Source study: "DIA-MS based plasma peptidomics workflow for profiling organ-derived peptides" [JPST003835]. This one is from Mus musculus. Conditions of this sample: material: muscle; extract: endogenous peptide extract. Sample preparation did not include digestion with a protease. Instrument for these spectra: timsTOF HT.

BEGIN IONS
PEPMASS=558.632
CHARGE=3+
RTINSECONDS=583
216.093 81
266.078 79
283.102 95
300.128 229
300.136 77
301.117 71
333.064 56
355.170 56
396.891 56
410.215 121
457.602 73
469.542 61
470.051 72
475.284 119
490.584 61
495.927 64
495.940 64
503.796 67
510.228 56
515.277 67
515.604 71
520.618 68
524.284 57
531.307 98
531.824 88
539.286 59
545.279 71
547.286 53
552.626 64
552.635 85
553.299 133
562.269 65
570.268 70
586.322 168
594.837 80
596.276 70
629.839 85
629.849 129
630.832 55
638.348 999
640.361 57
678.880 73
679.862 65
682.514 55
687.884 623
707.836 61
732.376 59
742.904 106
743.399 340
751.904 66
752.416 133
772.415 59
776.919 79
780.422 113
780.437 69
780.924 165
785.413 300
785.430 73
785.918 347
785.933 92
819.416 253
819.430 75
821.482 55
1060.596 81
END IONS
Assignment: NGQVSQLKSQESQIK
Chance of being right: 99%
Theoretical neutral mass: 1672.8744 Da | Share of listed intensity explained: 53% | Bond coverage: 10 of 14 | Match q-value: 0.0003 | Order not shown by the fragments: L7-K8, Q10-E11, S12-Q13, I14-K15
Assignments: 475.28 y4, 732.38 y6, 819.42 y7, 410.22 y7²⁺, 1060.60 y9, 594.84 y10²⁺, 638.35 y11²⁺, 687.88 y12²⁺, 751.90 y13²⁺, 780.42 y14²⁺, 520.62 y14³⁺, 300.13 b3, 707.84 b13²⁺, 586.32 y5-H2O, 629.84 y11-NH3²⁺, 678.88 y12-H2O²⁺, 742.90 y13-H2O²⁺, 743.40 y13-NH3²⁺, 283.10 b3-NH3, 596.28 b6-H2O, 552.63 precursor-H2O³⁺, 780.92 y14²⁺ M+1